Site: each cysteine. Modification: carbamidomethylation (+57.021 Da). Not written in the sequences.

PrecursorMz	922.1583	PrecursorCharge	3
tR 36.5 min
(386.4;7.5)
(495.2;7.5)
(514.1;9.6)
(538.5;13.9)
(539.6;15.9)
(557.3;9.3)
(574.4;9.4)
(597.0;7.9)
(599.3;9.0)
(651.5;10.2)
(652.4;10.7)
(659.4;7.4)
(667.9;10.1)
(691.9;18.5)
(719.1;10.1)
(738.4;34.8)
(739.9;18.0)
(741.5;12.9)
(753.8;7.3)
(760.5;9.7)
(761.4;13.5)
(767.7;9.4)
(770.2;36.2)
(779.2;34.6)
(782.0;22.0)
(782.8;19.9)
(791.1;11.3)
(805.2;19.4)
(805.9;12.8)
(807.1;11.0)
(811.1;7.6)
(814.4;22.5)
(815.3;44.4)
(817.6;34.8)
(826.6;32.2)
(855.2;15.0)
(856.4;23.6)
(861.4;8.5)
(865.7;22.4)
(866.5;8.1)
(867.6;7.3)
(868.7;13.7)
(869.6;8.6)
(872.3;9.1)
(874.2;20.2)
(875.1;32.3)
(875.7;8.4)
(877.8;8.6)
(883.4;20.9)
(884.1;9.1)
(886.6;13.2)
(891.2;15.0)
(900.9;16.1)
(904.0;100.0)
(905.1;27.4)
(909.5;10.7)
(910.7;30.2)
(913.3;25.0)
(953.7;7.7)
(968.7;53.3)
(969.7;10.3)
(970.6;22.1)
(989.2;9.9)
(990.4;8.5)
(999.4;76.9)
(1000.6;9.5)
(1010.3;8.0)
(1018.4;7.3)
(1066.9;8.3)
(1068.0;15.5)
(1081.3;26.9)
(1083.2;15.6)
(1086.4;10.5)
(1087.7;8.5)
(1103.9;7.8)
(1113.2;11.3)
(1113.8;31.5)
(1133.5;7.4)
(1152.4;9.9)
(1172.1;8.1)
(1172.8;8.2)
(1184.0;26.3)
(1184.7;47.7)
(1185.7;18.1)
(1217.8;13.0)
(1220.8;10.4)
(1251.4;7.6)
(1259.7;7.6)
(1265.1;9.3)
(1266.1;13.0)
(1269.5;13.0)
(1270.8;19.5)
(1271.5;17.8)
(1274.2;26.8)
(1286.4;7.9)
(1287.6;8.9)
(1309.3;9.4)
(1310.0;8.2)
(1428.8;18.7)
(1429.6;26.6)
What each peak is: 574.4 (y6), 999.4 (y10), 1113.8 (y11 +N), 1184.7 (y12 +A), 874.2 (y17^2), 770.2 (y22^3), 1018.4 (b9), 791.1 (b14^2), 826.6 (b15^2 +A), 883.4 (b16^2 +N), 1274.2 (b24^2), 1310.0 (b25^2 +A), 817.6 (b15-H2O^2), 1000.6 (y10 isotope), 1185.7 (y12 isotope)
ID: ILTEDGNKFTFNTVANPTINISGVAK
Estimated confidence: highly likely, 90%
Mods: none | Monoisotopic mass: 2763.4443 Da | Precursor error: +3.2 ppm | Bonds covered: 8 of 25 | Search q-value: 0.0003 | Stretches of unproven order: I1-E4, D5-F9, T10-V14, P17-N20, I21-V24

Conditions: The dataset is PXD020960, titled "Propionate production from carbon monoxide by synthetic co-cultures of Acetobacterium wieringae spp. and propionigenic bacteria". The study covers Acetobacterium wieringae and Anaerotignum neopropionicum DSM 3847. Experimental condition: strain: Acetobacterium wieringae strain JM + Anaerotignum neopropionicum DSM 3847; material: cell pellet; treatment: carbon monoxide with 20 mM acetate; medium: basal medium with 1 mM formate, 0.1 g/L yeast extract, 20 mM acetate, CO/N2/CO2 (50:30:20) headspace; time: day 4; extract: SDS lysate, in-gel trypsin digest; fraction: gel slice 1. Proteins were proteolysed with trypsin. Precursors were fragmented using CID; instrument: LTQ Orbitrap. Fragment masses are of low resolution, good to about 0.5 m/z.